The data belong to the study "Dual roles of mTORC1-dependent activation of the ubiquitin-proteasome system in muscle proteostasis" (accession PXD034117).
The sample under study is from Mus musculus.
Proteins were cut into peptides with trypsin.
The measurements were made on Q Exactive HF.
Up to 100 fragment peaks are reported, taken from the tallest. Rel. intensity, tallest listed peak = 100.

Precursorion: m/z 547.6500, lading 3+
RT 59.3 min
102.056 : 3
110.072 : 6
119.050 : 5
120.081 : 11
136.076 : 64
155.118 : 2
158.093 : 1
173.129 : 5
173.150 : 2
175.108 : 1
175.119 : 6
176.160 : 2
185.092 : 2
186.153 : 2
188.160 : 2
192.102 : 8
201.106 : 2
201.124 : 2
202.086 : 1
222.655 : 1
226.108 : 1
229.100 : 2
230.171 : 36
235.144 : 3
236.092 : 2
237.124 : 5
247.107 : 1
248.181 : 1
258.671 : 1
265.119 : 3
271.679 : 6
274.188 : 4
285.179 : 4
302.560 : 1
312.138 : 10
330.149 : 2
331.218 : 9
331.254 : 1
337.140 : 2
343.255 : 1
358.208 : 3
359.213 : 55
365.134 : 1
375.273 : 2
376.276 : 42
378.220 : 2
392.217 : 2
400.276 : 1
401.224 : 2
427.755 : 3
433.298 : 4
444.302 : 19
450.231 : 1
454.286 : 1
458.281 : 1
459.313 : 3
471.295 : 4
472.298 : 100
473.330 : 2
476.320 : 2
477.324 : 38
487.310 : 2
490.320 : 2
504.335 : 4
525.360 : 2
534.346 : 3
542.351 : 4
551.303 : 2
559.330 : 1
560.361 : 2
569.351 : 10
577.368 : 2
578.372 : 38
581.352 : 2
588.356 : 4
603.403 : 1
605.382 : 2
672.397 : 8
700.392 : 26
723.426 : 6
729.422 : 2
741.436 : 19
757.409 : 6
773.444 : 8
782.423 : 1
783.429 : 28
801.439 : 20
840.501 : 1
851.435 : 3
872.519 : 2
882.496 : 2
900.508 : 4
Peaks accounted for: y1 +K(+229.16) (376.28), y2 +T (477.32), y3 +T (578.37), y4 +Y (741.44), y5 +V (840.50), b1 +(+229.16)-E (359.21), b2 +I (472.30), b3 +P (569.35), b4 +M (700.39), b5 +T (801.44), b6 +V (900.51), y2-H2O (459.31), y3-H2O (560.36), y4-H2O (723.43), b2-H2O (454.29), b5-H2O (783.43), b6-H2O (882.50), a1 (331.22), a2 (444.30), a4 (672.40), a5 (773.44), a6 (872.52), internal TV-CO (173.13), internal PM-CO (201.11), internal TV (201.12), internal PM (229.10), internal YT-CO (237.12), internal YT-H2O (247.11), internal YT (265.12), internal PMT-H2O (312.14), internal PMT (330.15), imm(E) (102.06), imm(Y) (136.08), whole tag (230.17)
Proposed sequence: (+229.16)-EIPMTVYTTK(+229.16)
Confidence in the match: 99%
Modifications: a TMT 6/10/11-plex tag on the N-terminus and a TMT 6/10/11-plex tag on K10; Monoisotopic mass: 1639.9261 Da; Precursor mass error: +1.3 ppm; Share of listed intensity explained: 79%; Bonds covered: 9 of 9; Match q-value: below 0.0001; From protein: Periostin (Postn, Q62009); Protein positions: 665-674; Species: Mus musculus; Order not fixed by the main ion series: none